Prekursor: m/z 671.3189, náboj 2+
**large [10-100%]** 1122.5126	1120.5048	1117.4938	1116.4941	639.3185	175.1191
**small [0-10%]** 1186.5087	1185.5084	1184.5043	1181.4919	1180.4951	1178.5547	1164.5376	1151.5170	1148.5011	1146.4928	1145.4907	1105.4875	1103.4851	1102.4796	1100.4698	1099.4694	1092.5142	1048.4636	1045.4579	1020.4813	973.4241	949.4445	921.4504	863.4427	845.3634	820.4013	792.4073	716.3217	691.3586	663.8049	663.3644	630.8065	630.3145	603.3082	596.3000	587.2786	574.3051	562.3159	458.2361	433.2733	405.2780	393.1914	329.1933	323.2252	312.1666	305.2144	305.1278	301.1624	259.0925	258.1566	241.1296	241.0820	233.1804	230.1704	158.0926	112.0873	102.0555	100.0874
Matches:
- [TMTpro]-QEEEEAM[Oxidation]R: confident
PTMs: a TMTpro tag on the N-terminus and oxidation on M7
Molecular formula: C47[13C]7H89N13[15N]2O22S
Calculated mass: 1340.6203 Da
Mass error: +2.2 ppm
Cleavages seen: 7 of 7
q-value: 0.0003
Source protein: YTH domain-containing family protein 3 (YTHDF3, Q7Z739)
Location: 570-577
Neutral mass: 1340.623 Da
Interpreted peaks:
mz,ion
639.3185,prec-64^2
175.1191,y1
949.4445,b5
820.4013,b4
329.1933,y3-64
691.3586,b3
458.2361,y4-64
433.2733,b1
1020.4813,b6
716.3217,y6-64
587.2786,y5-64
562.3159,b2
158.0926,y1-17
921.4504,a5
845.3634,y7-64
112.0873,imm R-17
102.0555,imm E
792.4073,a4
393.1914,y3
405.2780,a1
305.2144,whole tag
258.1566,y2-64
305.1278,y2-17
663.3644,a3

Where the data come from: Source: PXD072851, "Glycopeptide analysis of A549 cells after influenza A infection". Host proteins cross-linked to influenza A haemagglutinin were knocked down by siRNA in A549 cells, and the effect on the host proteome and on haemagglutinin glycosylation after infection was measured. Full proteome and glycopeptide-enriched samples were TMT-labelled, pooled and pre-fractionated before LC-MS/MS; these runs are full-proteome fractions of one TMT set. Conditions of this sample: organism: Homo sapiens; influenza A virus; strain: A549; material: cells; fraction: F13. The proteins were cleaved with trypsin. Fragmentation mode: HCD.